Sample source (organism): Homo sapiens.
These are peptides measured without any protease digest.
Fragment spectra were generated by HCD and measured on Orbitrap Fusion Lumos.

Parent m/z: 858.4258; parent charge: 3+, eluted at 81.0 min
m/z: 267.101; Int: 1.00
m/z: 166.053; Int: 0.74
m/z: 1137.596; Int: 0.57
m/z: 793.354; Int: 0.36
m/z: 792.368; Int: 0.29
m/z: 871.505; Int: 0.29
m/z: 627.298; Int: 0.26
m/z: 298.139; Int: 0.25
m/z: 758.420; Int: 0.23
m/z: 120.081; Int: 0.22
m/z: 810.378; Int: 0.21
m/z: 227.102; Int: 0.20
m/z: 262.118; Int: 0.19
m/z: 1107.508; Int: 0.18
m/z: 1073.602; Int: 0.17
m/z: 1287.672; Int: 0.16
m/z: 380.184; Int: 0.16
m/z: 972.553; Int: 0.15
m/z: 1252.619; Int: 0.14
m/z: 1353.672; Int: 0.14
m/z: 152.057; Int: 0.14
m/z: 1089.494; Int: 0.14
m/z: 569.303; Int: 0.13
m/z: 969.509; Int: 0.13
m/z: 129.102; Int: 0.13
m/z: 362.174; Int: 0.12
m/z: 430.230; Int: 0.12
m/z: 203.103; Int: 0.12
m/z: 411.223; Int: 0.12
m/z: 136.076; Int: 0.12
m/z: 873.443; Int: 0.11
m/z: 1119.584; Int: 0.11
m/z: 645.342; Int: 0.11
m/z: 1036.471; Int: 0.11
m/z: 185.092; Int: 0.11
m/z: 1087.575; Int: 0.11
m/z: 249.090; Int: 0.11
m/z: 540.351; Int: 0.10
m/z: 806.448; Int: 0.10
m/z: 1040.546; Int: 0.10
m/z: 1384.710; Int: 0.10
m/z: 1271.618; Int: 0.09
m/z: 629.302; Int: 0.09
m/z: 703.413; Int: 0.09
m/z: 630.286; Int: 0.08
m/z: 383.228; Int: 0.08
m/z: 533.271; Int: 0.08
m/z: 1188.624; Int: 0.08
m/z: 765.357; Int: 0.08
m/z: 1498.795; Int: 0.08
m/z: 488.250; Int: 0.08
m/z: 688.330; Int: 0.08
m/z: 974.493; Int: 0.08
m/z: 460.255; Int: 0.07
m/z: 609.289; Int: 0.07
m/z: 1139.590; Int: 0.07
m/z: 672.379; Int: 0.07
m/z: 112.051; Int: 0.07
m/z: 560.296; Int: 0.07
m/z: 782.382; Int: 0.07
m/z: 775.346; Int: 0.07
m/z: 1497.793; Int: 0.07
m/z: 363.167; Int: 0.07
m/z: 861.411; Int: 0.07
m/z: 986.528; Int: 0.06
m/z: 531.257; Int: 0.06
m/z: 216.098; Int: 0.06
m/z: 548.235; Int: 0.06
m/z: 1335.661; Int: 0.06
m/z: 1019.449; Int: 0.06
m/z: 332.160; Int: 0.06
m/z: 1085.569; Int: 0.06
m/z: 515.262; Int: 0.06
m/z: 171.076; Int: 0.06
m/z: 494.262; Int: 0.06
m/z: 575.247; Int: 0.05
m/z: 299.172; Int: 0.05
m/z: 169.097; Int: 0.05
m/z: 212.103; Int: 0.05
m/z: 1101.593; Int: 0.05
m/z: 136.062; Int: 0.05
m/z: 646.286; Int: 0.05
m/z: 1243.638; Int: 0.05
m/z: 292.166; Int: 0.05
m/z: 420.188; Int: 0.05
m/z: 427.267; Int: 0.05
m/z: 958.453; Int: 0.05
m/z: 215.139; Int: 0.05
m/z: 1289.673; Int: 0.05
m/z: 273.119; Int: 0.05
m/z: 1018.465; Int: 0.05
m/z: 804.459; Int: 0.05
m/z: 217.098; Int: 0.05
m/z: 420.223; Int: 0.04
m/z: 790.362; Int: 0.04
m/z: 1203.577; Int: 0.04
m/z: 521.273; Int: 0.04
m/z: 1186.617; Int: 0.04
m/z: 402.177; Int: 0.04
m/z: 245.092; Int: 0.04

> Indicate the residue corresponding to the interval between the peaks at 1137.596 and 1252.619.
A difference of 115.023 is observed; it matches aspartate (D), residue mass 115.027.

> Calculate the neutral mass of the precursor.
Using (m/z − 1.00728) × 3, the mass is 2572.256 Da.

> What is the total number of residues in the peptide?
A total of 24 residues.

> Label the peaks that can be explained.
166.053	y(1)
267.101	y(2)
380.184	y(3)
806.448	y(7)
969.509	y(8)
1040.546	y(9)
1137.596	y(10)
569.303	y(10) 2+
1252.619	y(11)
1353.672	y(12)
262.118	b(2)
363.167	b(3)
420.188	b(4)
533.271	b(5)
810.378	b(8)
1036.471	b(10)
1107.508	b(11)
203.103	y(2)-CH4SO
249.090	y(2)-H2O
362.174	y(3)-H2O
1073.602	y(10)-CH4SO
1119.584	y(10)-H2O
560.296	y(10)-H2O 2+
1188.624	y(11)-CH4SO
1289.673	y(12)-CH4SO
1335.661	y(12)-H2O
873.443	y(16)-H2O 2+
245.092	b(2)-NH3
402.177	b(4)-H2O
515.262	b(5)-H2O
629.302	b(7)-H2O
630.286	b(7)-NH3
792.368	b(8)-H2O
793.354	b(8)-NH3
1018.465	b(10)-H2O
1019.449	b(10)-NH3
1089.494	b(11)-H2O
1203.577	b(12)-NH3
782.382	a(8)
169.097	int(PA)
215.139	int(IT)
216.098	int(NT)
227.102	int(PE)
273.119	int(NTG)
292.166	int(YK)
298.139	int(PEA)
299.172	int(GQI)
332.160	int(PAY)
411.223	int(PEAI)
420.223	int(AYKG)
427.267	int(KGQI)
460.255	int(PAYK)
627.298	int(PEAITD)
120.081	F immonium
136.076	Y immonium

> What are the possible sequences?
FNTGLGGYPEAITDPAYKGQILTM[+15.9949] (very strong, 99%)

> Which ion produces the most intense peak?
It is y(2) at m/z 267.101: the last 2 residues (TM), charge 1+.

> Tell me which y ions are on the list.
y1, y2, y3, y7, y8, y9, y10, y11 and y12.